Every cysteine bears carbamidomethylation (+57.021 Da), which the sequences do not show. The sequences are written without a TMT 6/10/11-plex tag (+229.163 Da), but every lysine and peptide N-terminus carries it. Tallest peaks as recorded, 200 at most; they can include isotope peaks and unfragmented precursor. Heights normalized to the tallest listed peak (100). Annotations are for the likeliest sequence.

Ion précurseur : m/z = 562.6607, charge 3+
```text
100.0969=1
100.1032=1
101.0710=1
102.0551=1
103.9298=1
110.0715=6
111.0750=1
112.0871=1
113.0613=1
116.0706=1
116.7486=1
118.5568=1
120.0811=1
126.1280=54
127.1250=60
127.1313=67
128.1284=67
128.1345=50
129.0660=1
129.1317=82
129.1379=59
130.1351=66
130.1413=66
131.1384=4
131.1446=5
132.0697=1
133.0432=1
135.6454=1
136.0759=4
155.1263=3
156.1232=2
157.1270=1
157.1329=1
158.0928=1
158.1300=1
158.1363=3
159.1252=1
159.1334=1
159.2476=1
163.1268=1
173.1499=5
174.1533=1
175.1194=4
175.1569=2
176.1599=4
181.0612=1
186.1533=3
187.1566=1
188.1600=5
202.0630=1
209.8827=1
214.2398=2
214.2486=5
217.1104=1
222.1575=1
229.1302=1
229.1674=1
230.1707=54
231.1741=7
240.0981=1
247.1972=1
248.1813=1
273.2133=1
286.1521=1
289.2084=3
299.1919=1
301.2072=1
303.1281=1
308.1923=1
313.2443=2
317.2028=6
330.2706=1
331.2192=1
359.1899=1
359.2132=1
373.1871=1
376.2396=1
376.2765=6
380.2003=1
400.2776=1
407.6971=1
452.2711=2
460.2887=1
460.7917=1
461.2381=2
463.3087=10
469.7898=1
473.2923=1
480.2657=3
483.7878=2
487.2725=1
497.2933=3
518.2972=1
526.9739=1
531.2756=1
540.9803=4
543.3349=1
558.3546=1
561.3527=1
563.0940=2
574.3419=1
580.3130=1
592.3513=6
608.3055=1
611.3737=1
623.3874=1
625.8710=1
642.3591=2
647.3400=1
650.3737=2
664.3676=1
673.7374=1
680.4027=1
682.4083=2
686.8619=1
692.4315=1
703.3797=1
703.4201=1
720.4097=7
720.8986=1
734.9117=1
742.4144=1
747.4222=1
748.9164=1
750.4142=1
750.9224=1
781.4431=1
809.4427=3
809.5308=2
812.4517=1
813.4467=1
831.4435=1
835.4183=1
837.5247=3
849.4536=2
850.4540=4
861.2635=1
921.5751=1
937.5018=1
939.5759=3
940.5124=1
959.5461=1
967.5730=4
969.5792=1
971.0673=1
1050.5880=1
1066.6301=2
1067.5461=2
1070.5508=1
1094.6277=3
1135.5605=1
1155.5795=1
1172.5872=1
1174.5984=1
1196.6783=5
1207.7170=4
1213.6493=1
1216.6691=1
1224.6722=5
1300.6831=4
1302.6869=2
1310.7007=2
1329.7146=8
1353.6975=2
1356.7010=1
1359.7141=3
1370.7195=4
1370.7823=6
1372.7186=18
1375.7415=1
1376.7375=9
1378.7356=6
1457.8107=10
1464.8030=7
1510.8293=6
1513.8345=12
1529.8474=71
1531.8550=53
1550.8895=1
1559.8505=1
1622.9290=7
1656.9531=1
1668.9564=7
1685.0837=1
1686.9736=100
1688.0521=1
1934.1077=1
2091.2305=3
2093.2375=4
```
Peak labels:
* 101.0710 = immonium Q
* 102.0551 = immonium E
* 126.1280 = reporter ion
* 127.1250 = reporter ion
* 127.1313 = reporter ion
* 128.1284 = reporter ion
* 128.1345 = reporter ion
* 129.1317 = reporter ion
* 129.1379 = reporter ion
* 130.1351 = reporter ion
* 130.1413 = reporter ion
* 131.1384 = reporter ion
* 131.1446 = reporter ion
* 136.0759 = immonium Y
* 230.1707 = intact tag
* 231.1741 = intact tag M+1
* 289.2084 = a1
* 317.2028 = b1
* 376.2765 = y1
* 452.2711 = a2
* 463.3087 = y2
* 480.2657 = b2
* 483.7878 = b4^2+
* 574.3419 = y3-H2O
* 592.3513 = y3
* 647.3400 = b7-NH3^2+
* 703.3797 = y4-NH3
* 720.4097 = y4
* 809.5308 = a3
* 831.4435 = y5-H2O
* 837.5247 = b3
* 849.4536 = y5
* 1066.6301 = a5
* 1094.6277 = b5
* 1310.7007 = b7
Candidates, best first:
1. SYKEQESK (confidence 90%)
Elemental formula: C66[13C]12H127N14[15N]3O23 | Monoisotopic mass: 1684.9604 Da | Explained intensity: 58% | Backbone bonds with an ion: 7 of 7 | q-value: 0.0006 | Species: Homo sapiens | Precursor neutral mass: 1684.960 Da

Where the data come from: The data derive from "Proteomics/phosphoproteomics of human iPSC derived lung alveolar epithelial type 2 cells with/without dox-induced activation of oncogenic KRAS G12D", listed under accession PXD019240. Biological source: Homo sapiens. Tryptic digestion, TMT 10-plex labelling of eight samples, pooling, basic reversed-phase HPLC into 12 fractions; each fraction analysed directly for proteome and after phosphopeptide enrichment; HCD on Q Exactive HF-X; MaxQuant/Andromeda peak lists. The sample: strain: iPSC line with NKX2-1 GFP and SFTPC tdTomato reporters; material: iPSC-derived alveolar epithelial type 2 cells; genotype: doxycycline-inducible KRAS G12D in AAVS1; extract: whole proteome; tmt mix: doxycycline vs vehicle. enzyme=trypsin. Mass spectrometer used: Q Exactive HF-X. Processing: isotope clusters collapsed and converted to charge 1; other peaks left as measured.